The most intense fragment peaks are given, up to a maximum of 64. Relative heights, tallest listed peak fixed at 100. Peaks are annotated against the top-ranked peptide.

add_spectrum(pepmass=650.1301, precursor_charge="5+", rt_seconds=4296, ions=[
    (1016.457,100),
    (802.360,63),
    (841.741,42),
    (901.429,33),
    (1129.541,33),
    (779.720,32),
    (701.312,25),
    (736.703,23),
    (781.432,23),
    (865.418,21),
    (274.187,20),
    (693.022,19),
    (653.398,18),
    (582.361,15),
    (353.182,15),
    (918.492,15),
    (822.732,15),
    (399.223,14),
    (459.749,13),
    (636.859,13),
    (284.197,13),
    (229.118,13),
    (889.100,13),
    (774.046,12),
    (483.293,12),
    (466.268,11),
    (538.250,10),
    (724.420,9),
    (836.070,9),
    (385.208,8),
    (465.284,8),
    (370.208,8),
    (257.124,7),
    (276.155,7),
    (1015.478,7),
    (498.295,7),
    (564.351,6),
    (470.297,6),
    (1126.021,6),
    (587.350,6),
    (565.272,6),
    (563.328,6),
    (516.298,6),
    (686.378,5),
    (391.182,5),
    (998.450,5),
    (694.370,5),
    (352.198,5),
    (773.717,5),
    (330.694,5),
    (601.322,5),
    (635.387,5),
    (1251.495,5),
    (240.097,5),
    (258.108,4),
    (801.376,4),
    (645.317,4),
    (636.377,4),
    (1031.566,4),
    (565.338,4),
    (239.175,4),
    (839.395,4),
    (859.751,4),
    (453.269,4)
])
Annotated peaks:
| m/z | ion |
|---|---|
| 274.187 | y(2) |
| 587.350 | y(5) |
| 781.432 | y(7) |
| 918.492 | y(8) |
| 459.749 | y(8)++ |
| 1031.566 | y(9) |
| 636.859 | y(11)++ |
| 694.370 | y(12)++ |
| 693.022 | y(17)+++ |
| 736.703 | y(18)+++ |
| 779.720 | y(19)+++ |
| 865.418 | y(22)+++ |
| 889.100 | y(23)+++ |
| 257.124 | b(2) |
| 370.208 | b(3) |
| 483.293 | b(4) |
| 582.361 | b(5) |
| 653.398 | b(6) |
| 822.732 | b(21)+++ |
| 841.741 | b(22)+++ |
| 240.097 | b(2)-NH3 |
| 352.198 | b(3)-H2O |
| 353.182 | b(3)-NH3 |
| 465.284 | b(4)-H2O |
| 466.268 | b(4)-NH3 |
| 564.351 | b(5)-H2O |
| 565.338 | b(5)-NH3 |
| 635.387 | b(6)-H2O |
| 636.377 | b(6)-NH3 |
| 229.118 | int(DL) |
| 258.108 | int(QE) |
| 284.197 | int(LVA) |
Peptide call: QQILVAAGEEMEFRQEDLQIHGHAIEVR, probability 0.99
Elemental formula: C140H224N42O45S
Calculated mass: 3245.6251 Da
Precursor error: -3.4 ppm
Backbone bonds with an ion: 16 of 27
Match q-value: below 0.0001
Precursor neutral mass: 3245.614 Da
Order not fixed by the main ion series: A7-E9, E12-E16, L18-Q19, A24-E26, V27-R28

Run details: The sample originates from Paracoccus denitrificans SD1. Cell pellets lysed in detergent with heat and sonication, reduced (TCEP), alkylated (iodoacetamide), SP3 cleanup and tryptic digest, C18 desalting; nanoLC C18 reversed-phase, Orbitrap, data-independent acquisition. Experimental condition: material: cells. Proteins were proteolysed with trypsin. Mass spectrometer: Orbitrap Exploris 480. Fragmentation method: HCD.